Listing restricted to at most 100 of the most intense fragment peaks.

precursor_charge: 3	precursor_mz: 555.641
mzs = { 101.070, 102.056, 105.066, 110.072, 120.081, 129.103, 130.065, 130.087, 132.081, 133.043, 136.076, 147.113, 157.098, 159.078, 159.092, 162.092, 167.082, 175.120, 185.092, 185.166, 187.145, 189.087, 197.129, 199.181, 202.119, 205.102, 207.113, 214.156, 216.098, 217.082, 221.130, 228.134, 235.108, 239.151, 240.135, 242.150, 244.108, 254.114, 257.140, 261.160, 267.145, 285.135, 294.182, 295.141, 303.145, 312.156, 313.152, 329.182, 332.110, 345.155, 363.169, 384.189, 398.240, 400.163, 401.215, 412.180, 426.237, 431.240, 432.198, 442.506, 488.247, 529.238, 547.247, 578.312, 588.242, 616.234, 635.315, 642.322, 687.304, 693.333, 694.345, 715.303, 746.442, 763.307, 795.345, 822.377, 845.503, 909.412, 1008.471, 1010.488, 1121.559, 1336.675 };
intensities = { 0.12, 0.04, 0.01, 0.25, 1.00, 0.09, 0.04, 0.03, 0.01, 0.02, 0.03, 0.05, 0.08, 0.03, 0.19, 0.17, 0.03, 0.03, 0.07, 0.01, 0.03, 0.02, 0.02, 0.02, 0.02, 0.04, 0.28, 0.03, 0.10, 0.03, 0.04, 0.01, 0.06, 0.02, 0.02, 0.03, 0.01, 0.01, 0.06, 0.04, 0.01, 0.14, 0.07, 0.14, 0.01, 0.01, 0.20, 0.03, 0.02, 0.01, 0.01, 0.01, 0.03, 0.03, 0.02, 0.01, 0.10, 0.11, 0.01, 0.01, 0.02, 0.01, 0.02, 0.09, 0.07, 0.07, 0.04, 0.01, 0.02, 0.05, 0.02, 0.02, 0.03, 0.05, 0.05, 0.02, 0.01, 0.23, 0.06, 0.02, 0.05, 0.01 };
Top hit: TGWTFNLVETIQKK
Chance of being right: 90%
Mods: none
Elemental formula: C77H121N19O22
Monoisotopic mass: 1663.8934 Da
Matched intensity: 31%
Bonds covered: 5 of 13
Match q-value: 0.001
Measured neutral mass: 1663.901 Da
Residues whose order the peaks leave open: T1-G2, T4-L7, E9-K13
Peaks accounted for: y1 +K = 147.113 | y6 = 746.442 | y7 +V = 845.503 | b2 +TG = 159.078 | b3 +W = 345.155 | y1-H2O = 129.103 | y1-NH3 = 130.087 | int. TFN = 363.169 | imm. Q = 101.070 | imm. E = 102.056 | imm. F = 120.081 | imm. W = 159.092
Probably co-isolated: FSPSQLVSEDFHFK [z=3] - b2 = 235.108 | y2 = 294.182 | y3 = 431.240 | y4 = 578.312 | y5 = 693.333 | y6 = 822.377 | y7 = 909.412 | y9 = 1121.559

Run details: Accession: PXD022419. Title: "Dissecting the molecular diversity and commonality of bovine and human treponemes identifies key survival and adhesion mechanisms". The sample: material: cell pellet. For digestion, trypsin was used. MS used: Q Exactive.